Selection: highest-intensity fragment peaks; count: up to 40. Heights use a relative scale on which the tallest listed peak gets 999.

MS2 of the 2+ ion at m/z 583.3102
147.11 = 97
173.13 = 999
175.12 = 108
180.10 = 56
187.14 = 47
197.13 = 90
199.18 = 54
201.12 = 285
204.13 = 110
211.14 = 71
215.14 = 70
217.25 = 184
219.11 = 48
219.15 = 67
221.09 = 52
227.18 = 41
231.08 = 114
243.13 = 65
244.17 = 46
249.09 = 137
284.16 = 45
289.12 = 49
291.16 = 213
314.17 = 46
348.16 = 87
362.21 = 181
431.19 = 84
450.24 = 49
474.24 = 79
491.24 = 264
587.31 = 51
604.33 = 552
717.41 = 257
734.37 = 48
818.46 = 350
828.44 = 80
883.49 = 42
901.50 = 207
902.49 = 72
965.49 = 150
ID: SIM[Oxidation]TILEASGK (confident, 99%)
Modified residues: oxidation on M3 | Formula: C49H88N12O18S | Monoisotopic mass: 1164.6060 Da | Matched intensity: 80% | Bonds covered: 8 of 10 | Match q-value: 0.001 | Source protein: Symplekin (SYMPK, Q92797) | Protein positions: 1093-1103 | Residues whose order the peaks leave open: S1-I2, E7-A8
Explained peaks:
147.11 = 97 y1
173.13 = 999 a2
175.12 = 108 none
180.10 = 56 none
187.14 = 47 internal-TI-CO
197.13 = 90 internal-TI-H2O
199.18 = 54 internal-IL-CO
201.12 = 285 b2
204.13 = 110 y2
211.14 = 71 none
215.14 = 70 internal-TI
217.25 = 184 none
219.11 = 48 none
219.15 = 67 none
221.09 = 52 internal-M[Oxidation]T-CO
227.18 = 41 internal-IL
231.08 = 114 internal-M[Oxidation]T-H2O
243.13 = 65 internal-LE
244.17 = 46 none
249.09 = 137 internal-M[Oxidation]T
284.16 = 45 b3-CH4SO
289.12 = 49 none
291.16 = 213 y3
314.17 = 46 internal-LEA
348.16 = 87 b3
362.21 = 181 none
431.19 = 84 b4-H2O
450.24 = 49 none
474.24 = 79 y9-H2O^2
491.24 = 264 y5
587.31 = 51 y6-NH3
604.33 = 552 y6
717.41 = 257 y7
734.37 = 48 none
818.46 = 350 y8
828.44 = 80 none
883.49 = 42 none
901.50 = 207 y9-CH4SO
902.49 = 72 none
965.49 = 150 y9

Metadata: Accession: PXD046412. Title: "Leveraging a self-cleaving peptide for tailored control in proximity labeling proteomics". The sample comes from Homo sapiens. enzyme=trypsin. The measurements were made on Q Exactive HF. The software merged each recognised isotope cluster into one peak at charge 1.